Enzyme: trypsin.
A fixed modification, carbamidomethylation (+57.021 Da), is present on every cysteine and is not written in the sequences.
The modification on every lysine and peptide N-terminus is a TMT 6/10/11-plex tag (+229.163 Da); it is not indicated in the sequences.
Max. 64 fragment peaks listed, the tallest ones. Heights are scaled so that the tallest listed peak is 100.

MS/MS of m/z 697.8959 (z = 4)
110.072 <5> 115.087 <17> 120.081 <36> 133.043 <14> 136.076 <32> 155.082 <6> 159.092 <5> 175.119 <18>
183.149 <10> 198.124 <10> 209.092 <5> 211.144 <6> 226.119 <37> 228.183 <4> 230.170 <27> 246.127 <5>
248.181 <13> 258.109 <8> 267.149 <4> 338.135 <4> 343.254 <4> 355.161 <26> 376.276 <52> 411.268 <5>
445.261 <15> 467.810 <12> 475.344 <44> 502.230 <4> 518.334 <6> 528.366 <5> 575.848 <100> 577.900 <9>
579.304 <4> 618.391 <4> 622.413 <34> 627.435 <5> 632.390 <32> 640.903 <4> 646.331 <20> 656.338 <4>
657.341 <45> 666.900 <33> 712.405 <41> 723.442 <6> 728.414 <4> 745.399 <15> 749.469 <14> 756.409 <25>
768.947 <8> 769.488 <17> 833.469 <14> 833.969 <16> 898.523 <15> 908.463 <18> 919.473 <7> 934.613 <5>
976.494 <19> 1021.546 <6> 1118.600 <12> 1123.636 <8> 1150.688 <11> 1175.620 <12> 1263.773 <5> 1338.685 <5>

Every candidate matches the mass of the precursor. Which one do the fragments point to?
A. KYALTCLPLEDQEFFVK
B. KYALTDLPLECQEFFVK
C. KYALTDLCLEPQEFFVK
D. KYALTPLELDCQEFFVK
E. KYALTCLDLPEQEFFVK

KYALTDLCLEPQEFFVK, choice C. b and y ions that find a matching peak: 9 for A, 13 for B, 17 for C, 9 for D and 11 for E.

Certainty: 99%
Peak labels: 376.276 y1; 475.344 y2; 622.413 y3; 769.488 y4; 898.523 y5; 1123.636 y7; 411.268 b3²⁺; 934.613 b4; 467.810 b4²⁺; 518.334 b5²⁺; 1150.688 b6; 575.848 b6²⁺; 1263.773 b7; 632.390 b7²⁺; 712.405 b8²⁺; 768.947 b9²⁺; 833.469 b10²⁺; 919.473 y13-NH3²⁺; 198.124 int(PQ-CO); 226.119 int(PQ); 258.109 int(QE); 355.161 int(EPQ); 502.230 int(DLCL); 120.081 imm. F; 133.043 imm. C(cam); 136.076 imm. Y; 230.170 whole tag; 833.969 b10²⁺ iso1
Likely co-fragmented peptide: TNPDVYGPLYVGIWDR, charge 3, m/z 698.70; its peaks: 175.119 y1; 445.261 b2; 646.331 y5; 657.341 b4; 745.399 y6; 756.409 b5; 908.463 y7; 976.494 b7; 1021.546 y8; 1118.600 y9; 1175.620 y10; 1338.685 y11